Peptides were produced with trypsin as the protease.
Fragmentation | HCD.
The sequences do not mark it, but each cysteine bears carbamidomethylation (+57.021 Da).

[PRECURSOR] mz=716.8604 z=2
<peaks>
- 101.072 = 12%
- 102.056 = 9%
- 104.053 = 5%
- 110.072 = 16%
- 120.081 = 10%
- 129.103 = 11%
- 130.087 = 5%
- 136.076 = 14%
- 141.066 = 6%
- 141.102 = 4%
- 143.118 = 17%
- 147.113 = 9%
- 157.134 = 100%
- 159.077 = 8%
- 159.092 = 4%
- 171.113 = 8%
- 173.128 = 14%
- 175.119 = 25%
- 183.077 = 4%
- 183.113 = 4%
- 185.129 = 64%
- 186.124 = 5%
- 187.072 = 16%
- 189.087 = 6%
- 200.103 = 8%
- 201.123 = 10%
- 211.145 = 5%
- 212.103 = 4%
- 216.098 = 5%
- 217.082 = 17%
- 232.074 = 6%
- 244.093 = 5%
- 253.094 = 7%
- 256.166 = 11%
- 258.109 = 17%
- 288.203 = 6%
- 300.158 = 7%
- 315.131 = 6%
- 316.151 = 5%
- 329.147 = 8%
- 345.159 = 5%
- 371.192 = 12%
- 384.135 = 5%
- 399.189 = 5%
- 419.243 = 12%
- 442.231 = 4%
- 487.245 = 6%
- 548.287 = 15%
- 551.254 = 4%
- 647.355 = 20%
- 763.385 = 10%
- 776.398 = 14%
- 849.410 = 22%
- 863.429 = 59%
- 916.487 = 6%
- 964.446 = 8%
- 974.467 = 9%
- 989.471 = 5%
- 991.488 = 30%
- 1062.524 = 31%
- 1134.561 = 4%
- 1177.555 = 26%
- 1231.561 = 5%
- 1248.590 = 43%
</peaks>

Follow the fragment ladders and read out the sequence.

The precursor's neutral mass is 1431.706 Da, given m/z 716.8604 and charge 2+.

The y ions, taken from the C-terminus, build up from water plus a proton (19.018):
y1 175.119: +156.101 = R
y2 288.203: +113.084 = L/I
y3 419.243: +131.040 = M
y4 548.287: +129.044 = E
y5 647.355: +99.068 = V
y6 776.398: +129.043 = E
y7 863.429: +87.031 = S
y8 991.488: +128.059 = Q
y9 1062.524: +71.036 = A
y10 1177.555: +115.031 = D
y11 1248.590: +71.035 = A
Mass difference, last y ion to MH+: 184.12 = possibly A + L/I

Starting from a proton (1.007), the b series reads from the N-terminus:
b2 185.129: +184.122 = possibly A + L/I
b3 256.166: +71.037 = A
b4 371.192: +115.026 = D
b5 442.231: +71.039 = A

Putting the steps together: {184.122}ADAQSEVEMLR. This is not a full sequence. L stands for leucine or isoleucine, which have the same mass.

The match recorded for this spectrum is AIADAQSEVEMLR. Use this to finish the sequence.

Gap 184.122 -> AI (184.121)
The whole peptide comes to 1431.703 Da, against 1431.706 measured.

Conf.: 99%
Peak annotations: 175.119 (y1), 288.203 (y2), 419.243 (y3), 548.287 (y4), 647.355 (y5), 776.398 (y6), 863.429 (y7), 991.488 (y8), 1062.524 (y9), 1177.555 (y10), 1248.590 (y11), 185.129 (b2), 256.166 (b3), 371.192 (b4), 442.231 (b5), 974.467 (y8-NH3), 487.245 (y8-H2O++), 1231.561 (y11-NH3), 157.134 (a2), 159.077 (internal AD-CO), 187.072 (internal AD), 189.087 (internal SE-CO), 200.103 (internal AQ), 216.098 (internal QS), 217.082 (internal SE), 258.109 (internal ADA), 300.158 (internal IAD), 315.131 (internal DAQ), 316.151 (internal SEV), 101.072 (imm(Q)), 102.056 (imm(E)), 104.053 (imm(M))